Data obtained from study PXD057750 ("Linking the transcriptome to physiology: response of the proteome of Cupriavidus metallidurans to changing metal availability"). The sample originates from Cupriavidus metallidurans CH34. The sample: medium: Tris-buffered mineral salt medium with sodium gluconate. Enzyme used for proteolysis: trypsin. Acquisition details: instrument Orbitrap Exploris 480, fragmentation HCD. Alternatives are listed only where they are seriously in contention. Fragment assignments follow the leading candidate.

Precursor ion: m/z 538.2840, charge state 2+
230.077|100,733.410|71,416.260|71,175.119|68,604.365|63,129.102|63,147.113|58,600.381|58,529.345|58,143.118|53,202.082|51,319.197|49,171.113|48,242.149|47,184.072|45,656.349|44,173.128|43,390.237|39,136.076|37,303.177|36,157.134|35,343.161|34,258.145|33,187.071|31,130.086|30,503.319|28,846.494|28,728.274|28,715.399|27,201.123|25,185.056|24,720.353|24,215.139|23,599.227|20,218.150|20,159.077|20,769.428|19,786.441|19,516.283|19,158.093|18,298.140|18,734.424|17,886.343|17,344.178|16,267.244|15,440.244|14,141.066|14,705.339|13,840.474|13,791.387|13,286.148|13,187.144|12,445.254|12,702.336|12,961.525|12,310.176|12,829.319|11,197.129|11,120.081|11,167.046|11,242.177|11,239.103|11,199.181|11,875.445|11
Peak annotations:
230.077  b_2
733.410  y_7
604.365  y_6
129.102  y_1-H2O
147.113  y_1
202.082  a_2
319.197  y_3
390.237  y_4
343.161  b_3
130.086  y_1-NH3
503.319  y_5
846.494  y_8
715.399  y_7-H2O
201.123  y_2-NH3
218.150  y_2
961.525  y_9
Rank 1: NDLETIATAK
Estimated confidence: 99%
Chemical formula: C45H78N12O18
Theoretical neutral mass: 1074.5557 Da
Bonds covered: 9 of 9
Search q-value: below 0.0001
From protein: 4-diphosphocytidyl-2-C-methyl-D-erythritol kinase (ispE, Q1LRQ0)
Protein positions: 218-227
Protein's organism: Cupriavidus metallidurans
Observed mass: 1074.553 Da